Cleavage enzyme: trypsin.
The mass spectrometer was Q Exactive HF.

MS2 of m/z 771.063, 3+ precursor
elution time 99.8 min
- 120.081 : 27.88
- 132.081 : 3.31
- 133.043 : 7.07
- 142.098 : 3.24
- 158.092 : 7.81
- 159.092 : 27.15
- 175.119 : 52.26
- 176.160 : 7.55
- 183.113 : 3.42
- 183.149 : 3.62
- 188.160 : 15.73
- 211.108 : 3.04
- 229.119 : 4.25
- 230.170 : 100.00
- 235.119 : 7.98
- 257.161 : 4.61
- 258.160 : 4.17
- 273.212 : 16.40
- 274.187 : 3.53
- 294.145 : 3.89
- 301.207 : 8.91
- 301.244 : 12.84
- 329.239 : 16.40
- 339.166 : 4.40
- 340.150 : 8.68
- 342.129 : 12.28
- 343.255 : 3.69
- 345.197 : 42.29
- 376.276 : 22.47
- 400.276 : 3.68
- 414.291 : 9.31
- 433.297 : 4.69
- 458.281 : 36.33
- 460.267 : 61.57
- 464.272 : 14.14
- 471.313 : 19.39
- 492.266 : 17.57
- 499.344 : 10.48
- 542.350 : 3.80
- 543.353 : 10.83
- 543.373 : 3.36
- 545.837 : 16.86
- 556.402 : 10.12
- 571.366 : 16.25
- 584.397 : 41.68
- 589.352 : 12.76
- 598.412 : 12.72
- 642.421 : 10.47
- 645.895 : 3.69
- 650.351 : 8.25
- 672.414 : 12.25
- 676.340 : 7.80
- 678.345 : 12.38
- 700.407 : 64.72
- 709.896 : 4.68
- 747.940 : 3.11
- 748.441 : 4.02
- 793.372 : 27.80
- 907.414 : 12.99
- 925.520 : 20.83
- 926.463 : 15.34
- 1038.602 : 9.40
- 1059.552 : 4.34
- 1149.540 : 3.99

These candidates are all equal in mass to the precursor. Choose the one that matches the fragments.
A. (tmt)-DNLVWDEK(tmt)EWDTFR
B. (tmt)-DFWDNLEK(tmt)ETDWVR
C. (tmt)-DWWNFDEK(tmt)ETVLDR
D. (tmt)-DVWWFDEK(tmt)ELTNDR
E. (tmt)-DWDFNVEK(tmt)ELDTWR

Candidate B. Matching the b and y ions to the spectrum gives 2 for A, 11 for B, 2 for C, 2 for D and 4 for E.

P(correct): 99%
Peak assignments: 120.081 F immonium, 158.092 y1-NH3, 159.092 W immonium, 175.119 y1, 230.170 whole tag, 257.161 y2-NH3, 274.187 y2, 345.197 b1, 460.267 y3, 464.272 a2, 492.266 b2, 650.351 a3, 676.340 y5, 678.345 b3, 793.372 b4, 907.414 b5, 926.463 b11^2+, 1149.540 b7